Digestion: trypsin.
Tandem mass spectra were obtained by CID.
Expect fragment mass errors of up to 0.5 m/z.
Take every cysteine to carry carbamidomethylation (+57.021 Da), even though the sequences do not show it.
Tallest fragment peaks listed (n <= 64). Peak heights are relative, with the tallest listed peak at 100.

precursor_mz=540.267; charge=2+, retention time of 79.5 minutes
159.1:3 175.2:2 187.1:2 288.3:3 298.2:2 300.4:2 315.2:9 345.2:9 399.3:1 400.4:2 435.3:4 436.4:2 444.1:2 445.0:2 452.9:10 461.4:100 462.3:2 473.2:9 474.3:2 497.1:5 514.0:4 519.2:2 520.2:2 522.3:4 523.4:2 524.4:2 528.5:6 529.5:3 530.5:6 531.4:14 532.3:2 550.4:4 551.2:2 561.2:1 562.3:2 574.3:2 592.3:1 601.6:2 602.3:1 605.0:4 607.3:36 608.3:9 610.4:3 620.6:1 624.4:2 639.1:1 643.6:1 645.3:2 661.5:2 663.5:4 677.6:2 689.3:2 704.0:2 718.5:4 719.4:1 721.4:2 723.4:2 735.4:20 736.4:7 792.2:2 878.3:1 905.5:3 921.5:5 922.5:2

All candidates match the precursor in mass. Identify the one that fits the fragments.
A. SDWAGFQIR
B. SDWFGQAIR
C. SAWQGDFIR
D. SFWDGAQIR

Choice C (SAWQGDFIR).

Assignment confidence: very strong
Peak identities: 175.2: y1 | 288.3: y2 | 435.3: y3 | 550.4: y4 | 607.3: y5 | 735.4: y6 | 921.5: y7 | 461.4: y7++ | 345.2: b3 | 473.2: b4 | 905.5: b8 | 718.5: y6-NH3 | 531.4: parent-H2O++ | 474.3: b4 isotope | 551.2: y4 isotope | 608.3: y5 isotope | 719.4: y6-NH3 isotope | 736.4: y6 isotope | 922.5: y7 isotope